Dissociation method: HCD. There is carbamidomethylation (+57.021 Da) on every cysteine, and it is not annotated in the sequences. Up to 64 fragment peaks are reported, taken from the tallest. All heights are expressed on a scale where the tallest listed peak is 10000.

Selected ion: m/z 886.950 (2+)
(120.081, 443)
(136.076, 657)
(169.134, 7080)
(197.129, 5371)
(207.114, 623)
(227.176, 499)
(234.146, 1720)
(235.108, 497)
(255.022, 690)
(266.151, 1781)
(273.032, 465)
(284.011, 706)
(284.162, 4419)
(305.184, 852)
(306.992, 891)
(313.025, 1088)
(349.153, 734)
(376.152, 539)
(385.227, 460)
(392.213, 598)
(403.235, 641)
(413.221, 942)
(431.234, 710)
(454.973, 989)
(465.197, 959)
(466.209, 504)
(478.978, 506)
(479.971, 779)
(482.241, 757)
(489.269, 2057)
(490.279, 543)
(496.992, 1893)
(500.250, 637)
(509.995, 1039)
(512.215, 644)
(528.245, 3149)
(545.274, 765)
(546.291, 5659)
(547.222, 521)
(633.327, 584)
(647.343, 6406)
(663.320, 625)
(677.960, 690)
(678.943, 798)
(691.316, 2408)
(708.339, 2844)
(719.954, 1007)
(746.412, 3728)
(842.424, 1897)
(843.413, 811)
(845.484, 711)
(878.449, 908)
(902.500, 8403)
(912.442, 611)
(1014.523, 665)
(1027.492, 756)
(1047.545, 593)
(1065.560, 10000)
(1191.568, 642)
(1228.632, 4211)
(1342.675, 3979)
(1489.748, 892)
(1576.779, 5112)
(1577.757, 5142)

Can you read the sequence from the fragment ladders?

Precursor m/z 886.950 at 2+ works out to 1771.885 Da neutral mass.

y fragments, read from the C-terminus, starting with one water and one proton (19.018):
y2 234.146: +215.128 = a gap that could be K + S
y3 305.184: +71.038 = A
y4 392.213: +87.029 = S
y5 489.269: +97.056 = P
y6 546.291: +57.022 = G
y7 647.343: +101.052 = T
y8 746.412: +99.069 = V
y9 845.484: +99.072 = V
y10 902.500: +57.016 = G
y11 1065.560: +163.060 = Y
y12 1228.632: +163.072 = Y
y13 1342.675: +114.043 = N
y14 1489.748: +147.073 = F
y15 1576.779: +87.031 = S
Going from the last y ion to the whole peptide (MH+): 196.11 = a gap that could be P + V

b ions: N-terminus first, starting mass one proton (1.007):
b2 197.129: +196.122 = a gap that could be P + V
b3 284.162: +87.033 = S
b4 431.234: +147.072 = F
b5 545.274: +114.040 = N
b6 708.339: +163.065 = Y
b ion 1027.492: +319.153 = a gap that could be R + Y

Result: <196.122>SFNYYGVVTGPSA<215.128>, incomplete where a mass is shown.

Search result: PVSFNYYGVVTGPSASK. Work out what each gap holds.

196.122: PV, 196.121 by calculation
215.128: SK, 215.127 by calculation
Its calculated mass is 1771.878 Da, and the precursor gives 1771.885.

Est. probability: 99%
Fragment matches:
F immonium	120.081
Y immonium	136.076
a2	169.134
b2	197.129
internal SF-CO	207.114
y2	234.146
internal SF	235.108
b3-H2O	266.151
b3	284.162
y3	305.184
internal SFN	349.153
y4	392.213
a4	403.235
b4-H2O	413.221
b4	431.234
y5	489.269
internal SFNY	512.215
b5-NH3	528.245
b5	545.274
y6	546.291
y7	647.343
y13-NH3^2+	663.320
b6-NH3	691.316
b6	708.339
y8	746.412
y9	845.484
precursor-NH3^2+	878.449
y10	902.500
b9	1027.492
y11-H2O	1047.545
y11	1065.560
y12	1228.632
y13	1342.675
y14	1489.748
y15	1576.779